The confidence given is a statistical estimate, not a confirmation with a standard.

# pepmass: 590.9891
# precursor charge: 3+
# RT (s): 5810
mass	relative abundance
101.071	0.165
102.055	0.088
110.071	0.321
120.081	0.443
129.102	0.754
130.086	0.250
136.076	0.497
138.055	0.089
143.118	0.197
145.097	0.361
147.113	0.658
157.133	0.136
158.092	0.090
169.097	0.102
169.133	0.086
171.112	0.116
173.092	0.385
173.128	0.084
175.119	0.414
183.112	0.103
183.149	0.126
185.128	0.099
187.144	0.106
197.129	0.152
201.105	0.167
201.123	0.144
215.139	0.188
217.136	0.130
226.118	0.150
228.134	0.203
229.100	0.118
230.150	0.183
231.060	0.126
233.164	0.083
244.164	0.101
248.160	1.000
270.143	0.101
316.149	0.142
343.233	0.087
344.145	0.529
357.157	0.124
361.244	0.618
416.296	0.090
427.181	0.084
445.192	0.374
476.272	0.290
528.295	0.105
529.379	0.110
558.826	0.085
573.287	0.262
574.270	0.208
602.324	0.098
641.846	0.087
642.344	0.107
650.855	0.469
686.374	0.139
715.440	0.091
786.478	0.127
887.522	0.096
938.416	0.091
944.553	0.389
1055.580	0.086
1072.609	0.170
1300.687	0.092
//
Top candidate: TAINAPMQGTAADIIKR
Confidence: near certain, 99%
Calculated monoisotopic mass: 1769.9458 Da
Precursor error: -0.2 ppm
Backbone bonds with an ion: 12 of 16
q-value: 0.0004
Assignments: y1 = 175.119, y3 = 416.296, y4 = 529.379, y6 = 715.440, y7 = 786.478, y8 = 887.522, y9 = 944.553, y10 = 1072.609, y11^2 = 602.324, y12 = 1300.687, y12^2 = 650.855, y13^2 = 686.374, b2 = 173.092, y1-NH3 = 158.092, y10-NH3 = 1055.580, y10-NH3^2 = 528.295, y12-H2O^2 = 641.846, y12-NH3^2 = 642.344, a2 = 145.097, int(PMQ) = 357.157, imm Q = 101.071

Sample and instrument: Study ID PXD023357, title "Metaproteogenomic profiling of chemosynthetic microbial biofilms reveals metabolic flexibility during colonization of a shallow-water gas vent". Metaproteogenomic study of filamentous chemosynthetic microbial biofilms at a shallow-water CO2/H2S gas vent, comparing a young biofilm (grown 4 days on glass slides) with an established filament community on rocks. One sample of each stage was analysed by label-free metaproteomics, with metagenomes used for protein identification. The proteins had been digested by trypsin.